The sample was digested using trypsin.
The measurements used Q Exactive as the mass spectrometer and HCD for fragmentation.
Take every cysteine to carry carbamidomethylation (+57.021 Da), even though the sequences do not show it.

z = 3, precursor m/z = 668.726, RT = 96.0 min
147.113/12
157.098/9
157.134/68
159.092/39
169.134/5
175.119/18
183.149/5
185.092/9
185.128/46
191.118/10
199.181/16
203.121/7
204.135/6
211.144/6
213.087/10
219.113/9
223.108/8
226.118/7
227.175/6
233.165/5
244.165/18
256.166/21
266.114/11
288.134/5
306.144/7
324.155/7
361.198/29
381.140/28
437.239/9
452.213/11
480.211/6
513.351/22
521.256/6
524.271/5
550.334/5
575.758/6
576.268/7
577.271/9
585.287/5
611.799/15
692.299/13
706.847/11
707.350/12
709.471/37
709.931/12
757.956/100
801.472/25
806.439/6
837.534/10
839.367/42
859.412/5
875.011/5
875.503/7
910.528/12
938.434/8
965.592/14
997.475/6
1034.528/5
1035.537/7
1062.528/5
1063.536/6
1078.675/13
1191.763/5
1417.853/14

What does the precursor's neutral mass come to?
The calculation (m/z − 1.00728) × 3 returns 2003.156 Da.

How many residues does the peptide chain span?
Peptide length = 18 residues.

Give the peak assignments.
757.956 is y13++ | 157.134 is a2 | 185.128 is b2 | 709.471 is y6 | 801.472 is y14++ | 513.351 is y4 | 256.166 is b3 | 175.119 is y1 | 199.181 is II-CO internal | 965.592 is y8 | 1417.853 is y12 | 1078.675 is y9 | 910.528 is y16++ | 191.118 is AF-CO internal | 837.534 is y7 | 157.098 is SP-CO internal | 185.092 is SP internal | 437.239 is PPEI internal | 219.113 is AF internal | 226.118 is QP internal | 306.144 is AFS internal | 324.155 is PPE internal | 227.175 is II internal | 211.144 is PI internal | 288.134 is AFS-H2O internal | 875.011 is y15++ | 1191.763 is y10 | 183.149 is PI-CO internal

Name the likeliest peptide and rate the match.
AIAFSPPEIIQQPVPIKR
Certainty: very strong, 99%
Next best: none in contention

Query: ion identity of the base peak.
Assignment for m/z 757.956: y13++, i.e. the last 13 residues (PPEIIQQPVPIKR), charge 2+.

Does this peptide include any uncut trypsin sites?
It contains 1, located after K17.

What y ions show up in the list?
y1, y4, y6, y7, y8, y9, y10, y12, y13, y14, y15 and y16.